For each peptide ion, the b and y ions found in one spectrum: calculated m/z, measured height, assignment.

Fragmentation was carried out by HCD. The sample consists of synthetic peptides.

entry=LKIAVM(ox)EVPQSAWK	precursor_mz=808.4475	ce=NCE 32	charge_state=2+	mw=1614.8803
ProductMz	Relative	ion
147.113	195	y1
242.186	356	b2
333.192	152	y2
355.270	229	b3
491.261	132	y4
716.373	999	y6
815.441	177	y7
900.522	152	b8
944.484	143	y8
1091.519	188	y9
1190.587	177	y10
1261.625	255	y11
1374.709	126	y12
END

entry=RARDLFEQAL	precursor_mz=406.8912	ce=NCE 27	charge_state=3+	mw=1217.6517
ProductMz	Relative	ion
132.102	234	y1
203.139	57	y2
250.140	68	b4^2
306.682	20	b5^2
380.217	132	b6^2
384.247	5	b3
444.738	528	b7^2
499.274	32	b4
508.767	999	b8^2
544.286	295	b9^2
888.469	15	b7
1016.527	11	b8
END

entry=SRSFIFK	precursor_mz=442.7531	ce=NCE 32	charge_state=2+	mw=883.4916
ProductMz	Relative	ion
147.113	486	y1
239.624	2	b4^2
244.140	41	b2
294.181	330	y2
331.172	49	b3
369.700	2	b6^2
399.237	5	y6^2
407.265	17	y3
478.241	608	b4
554.334	6	y4
591.325	999	b5
641.366	33	y5
738.393	325	b6
END

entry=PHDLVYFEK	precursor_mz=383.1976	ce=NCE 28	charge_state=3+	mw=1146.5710
ProductMz	Relative	ion
147.113	502	y1
175.577	25	b3^2
235.119	216	b2
276.155	267	y2
293.647	98	y4^2
350.146	606	b3
423.224	585	y3
463.230	999	b4
562.298	265	b5
586.287	887	y4
685.356	41	y5
END

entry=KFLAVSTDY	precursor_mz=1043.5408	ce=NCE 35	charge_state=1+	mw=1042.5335
ProductMz	Relative	ion
182.081	64	y1
276.171	243	b2
297.108	253	y2
389.255	499	b3
398.156	82	y3
460.292	903	b4
485.188	94	y4
559.360	999	b5
584.256	34	y5
646.392	213	b6
655.293	31	y6
747.440	95	b7
768.377	25	y7
862.467	191	b8
915.446	11	y8
END

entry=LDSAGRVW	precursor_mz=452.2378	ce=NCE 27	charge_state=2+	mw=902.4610
ProductMz	Relative	ion
205.097	44	y1
229.118	363	b2
304.166	12	y2
316.150	49	b3
387.187	14	b4
460.267	9	y3
517.288	358	y4
588.325	187	y5
600.310	19	b6
675.357	999	y6
699.378	36	b7
790.384	521	y7
END

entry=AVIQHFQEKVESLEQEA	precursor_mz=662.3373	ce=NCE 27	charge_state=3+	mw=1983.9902
ProductMz	Relative	ion
171.113	235	b2
219.098	213	y2
284.197	96	b3
347.156	125	y3
412.255	80	b4
590.827	158	b10^2
645.315	90	y11^2
655.349	352	b11^2
696.383	112	b6
698.865	302	b12^2
755.407	641	b13^2
819.928	999	b14^2
824.441	196	b7
883.957	808	b15^2
953.484	348	b8
1081.579	131	b9
END

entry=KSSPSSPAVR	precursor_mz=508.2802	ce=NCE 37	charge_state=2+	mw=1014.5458
ProductMz	Relative	ion
175.119	221	y1
216.134	130	b2
357.201	90	y7^2
442.277	132	y4
529.309	126	y5
713.394	873	y7
800.426	672	y8
887.458	999	y9
END

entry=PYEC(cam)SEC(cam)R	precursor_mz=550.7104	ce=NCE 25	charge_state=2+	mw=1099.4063
ProductMz	Relative	ion
261.123	560	b2
335.150	343	y2
390.166	379	b3
711.255	532	y5
840.297	999	y6
1003.361	483	y7
END

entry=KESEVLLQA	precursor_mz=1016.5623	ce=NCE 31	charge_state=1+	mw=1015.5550
ProductMz	Relative	ion
258.145	217	b2
331.198	147	y3
474.219	185	b4
573.288	719	b5
686.372	982	b6
799.456	999	b7
927.515	350	b8
END